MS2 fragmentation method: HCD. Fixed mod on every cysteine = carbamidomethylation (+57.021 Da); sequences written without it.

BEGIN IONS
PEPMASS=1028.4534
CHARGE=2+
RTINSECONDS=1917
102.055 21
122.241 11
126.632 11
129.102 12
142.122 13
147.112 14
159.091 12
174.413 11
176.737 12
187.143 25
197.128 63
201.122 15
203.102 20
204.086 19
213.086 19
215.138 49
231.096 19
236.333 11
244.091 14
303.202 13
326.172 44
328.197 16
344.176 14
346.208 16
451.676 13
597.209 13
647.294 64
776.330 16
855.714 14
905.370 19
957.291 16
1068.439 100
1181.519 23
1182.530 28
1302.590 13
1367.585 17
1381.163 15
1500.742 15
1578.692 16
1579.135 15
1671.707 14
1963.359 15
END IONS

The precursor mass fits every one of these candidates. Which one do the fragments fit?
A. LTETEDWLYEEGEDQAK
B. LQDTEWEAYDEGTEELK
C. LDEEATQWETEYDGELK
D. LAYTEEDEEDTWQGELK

Candidate A.

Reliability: near certain
Matched peaks: immonium E 102.055; y_1-H2O 129.102; y_1 147.112; immonium W 159.091; a_2 187.143; b_2-H2O 197.128; y_2-NH3 201.122; int. TE-CO 203.102; int. TE-H2O 213.086; b_2 215.138; int. TE 231.096; int. DQ 244.091; b_3-H2O 326.172; y_3-H2O 328.197; b_3 344.176; y_3 346.208; y_6 647.294; y_7 776.330; y_8 905.370; y_9 1068.439; y_10 1181.519; y_10 13C 1182.530; y_11 1367.585